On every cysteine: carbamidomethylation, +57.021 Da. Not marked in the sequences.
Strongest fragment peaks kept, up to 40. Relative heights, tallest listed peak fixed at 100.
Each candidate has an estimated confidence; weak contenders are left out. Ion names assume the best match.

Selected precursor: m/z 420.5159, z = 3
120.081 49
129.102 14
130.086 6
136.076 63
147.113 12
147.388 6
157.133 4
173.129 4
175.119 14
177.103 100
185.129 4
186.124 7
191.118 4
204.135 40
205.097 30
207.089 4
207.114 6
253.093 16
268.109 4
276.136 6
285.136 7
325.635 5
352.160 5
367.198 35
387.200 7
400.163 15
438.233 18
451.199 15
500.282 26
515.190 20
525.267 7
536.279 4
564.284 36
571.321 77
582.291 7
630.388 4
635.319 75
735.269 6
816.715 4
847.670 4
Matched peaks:
immonium F	120.081
y_1-H2O	129.102
y_1-NH3	130.086
immonium Y	136.076
y_1	147.113
y_2-H2O	186.124
y_2	204.135
internal HD	253.093
internal FH	285.136
y_3	367.198
b_3	400.163
y_4	438.233
b_4	515.190
y_5	525.267
y_6-H2O	564.284
y_6	582.291
b_6	735.269
Possible peptides:
1. N(deam)FHDYGSAYGK [98%]
PTMs: deamidation on N1 | Elemental formula: C57H74N14O19 | Precursor mass error: +0.3 ppm | Backbone bonds with an ion: 8 of 10 | Protein match: ATP-dependent RNA helicase (LOC113502953, A0A7E5WII5) | Protein positions: 175-185 | Taxon: Trichoplusia ni | Measured neutral mass: 1258.526 Da

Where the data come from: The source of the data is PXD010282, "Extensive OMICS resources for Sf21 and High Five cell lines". The study covers Spodoptera frugiperda and Trichoplusia ni. Experimental condition: strain: High Five; material: cells; extract: tryptic peptides, high pH reversed-phase prefractionated; method: MaxQuant Andromeda peak list, HCD FTMS. Proteins were proteolysed with trypsin. The peak lists were processed by MaxQuant, which moves fragments of known charge to their 1+ m/z.